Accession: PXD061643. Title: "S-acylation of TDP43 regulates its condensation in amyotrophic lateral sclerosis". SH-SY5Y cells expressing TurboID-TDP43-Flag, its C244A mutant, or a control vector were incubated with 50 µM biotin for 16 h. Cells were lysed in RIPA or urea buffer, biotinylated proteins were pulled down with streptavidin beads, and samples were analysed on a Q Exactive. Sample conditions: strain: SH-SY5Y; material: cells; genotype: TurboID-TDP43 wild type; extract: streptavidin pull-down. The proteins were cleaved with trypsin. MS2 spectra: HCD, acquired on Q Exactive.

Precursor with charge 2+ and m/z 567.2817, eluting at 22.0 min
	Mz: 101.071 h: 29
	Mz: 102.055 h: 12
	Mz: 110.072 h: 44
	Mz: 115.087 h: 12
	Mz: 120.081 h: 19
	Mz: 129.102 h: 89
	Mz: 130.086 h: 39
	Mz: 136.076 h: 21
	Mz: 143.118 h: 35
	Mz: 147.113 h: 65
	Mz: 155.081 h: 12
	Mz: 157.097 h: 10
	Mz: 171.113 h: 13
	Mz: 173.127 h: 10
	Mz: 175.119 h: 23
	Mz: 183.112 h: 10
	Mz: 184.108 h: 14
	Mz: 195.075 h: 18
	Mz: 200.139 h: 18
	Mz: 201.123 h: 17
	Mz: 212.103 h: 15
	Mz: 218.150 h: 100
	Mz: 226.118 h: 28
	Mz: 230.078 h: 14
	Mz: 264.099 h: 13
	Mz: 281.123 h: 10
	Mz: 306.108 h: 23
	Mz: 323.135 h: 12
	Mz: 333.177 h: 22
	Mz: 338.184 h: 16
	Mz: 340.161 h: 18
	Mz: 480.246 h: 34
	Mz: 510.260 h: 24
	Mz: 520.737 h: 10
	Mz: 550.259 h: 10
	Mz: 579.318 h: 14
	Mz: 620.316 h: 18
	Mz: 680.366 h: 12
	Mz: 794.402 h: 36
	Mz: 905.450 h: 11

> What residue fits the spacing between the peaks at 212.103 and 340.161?
The difference is 128.058, which corresponds to glutamine (Q), residue mass 128.059.

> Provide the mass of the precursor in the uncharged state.
Neutral mass = 2 × (m/z − 1.00728) = 1132.549 Da.

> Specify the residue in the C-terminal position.
That is lysine (K).

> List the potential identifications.
NPQNTVFDAK [99%]

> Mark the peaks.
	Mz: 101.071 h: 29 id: Q immonium
	Mz: 102.055 h: 12 id: unknown
	Mz: 110.072 h: 44 id: unknown
	Mz: 115.087 h: 12 id: unknown
	Mz: 120.081 h: 19 id: F immonium
	Mz: 129.102 h: 89 id: y1-H2O
	Mz: 130.086 h: 39 id: y1-NH3
	Mz: 136.076 h: 21 id: unknown
	Mz: 143.118 h: 35 id: unknown
	Mz: 147.113 h: 65 id: y1
	Mz: 155.081 h: 12 id: unknown
	Mz: 157.097 h: 10 id: unknown
	Mz: 171.113 h: 13 id: unknown
	Mz: 173.127 h: 10 id: unknown
	Mz: 175.119 h: 23 id: unknown
	Mz: 183.112 h: 10 id: unknown
	Mz: 184.108 h: 14 id: a2
	Mz: 195.075 h: 18 id: b2-NH3
	Mz: 200.139 h: 18 id: y2-H2O
	Mz: 201.123 h: 17 id: y2-NH3
	Mz: 212.103 h: 15 id: b2
	Mz: 218.150 h: 100 id: y2
	Mz: 226.118 h: 28 id: internal PQ
	Mz: 230.078 h: 14 id: unknown
	Mz: 264.099 h: 13 id: unknown
	Mz: 281.123 h: 10 id: unknown
	Mz: 306.108 h: 23 id: unknown
	Mz: 323.135 h: 12 id: b3-NH3
	Mz: 333.177 h: 22 id: y3
	Mz: 338.184 h: 16 id: unknown
	Mz: 340.161 h: 18 id: b3
	Mz: 480.246 h: 34 id: y4
	Mz: 510.260 h: 24 id: y9 2+
	Mz: 520.737 h: 10 id: unknown
	Mz: 550.259 h: 10 id: unknown
	Mz: 579.318 h: 14 id: y5
	Mz: 620.316 h: 18 id: unknown
	Mz: 680.366 h: 12 id: y6
	Mz: 794.402 h: 36 id: y7
	Mz: 905.450 h: 11 id: unknown

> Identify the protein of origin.
Heat shock 70 kDa protein 1-like (HSPA1L, P34931), residues 64 to 73 (other genes whose proteins hold it: 1).

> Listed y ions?
y1, y2, y3, y4, y5, y6, y7 and y9.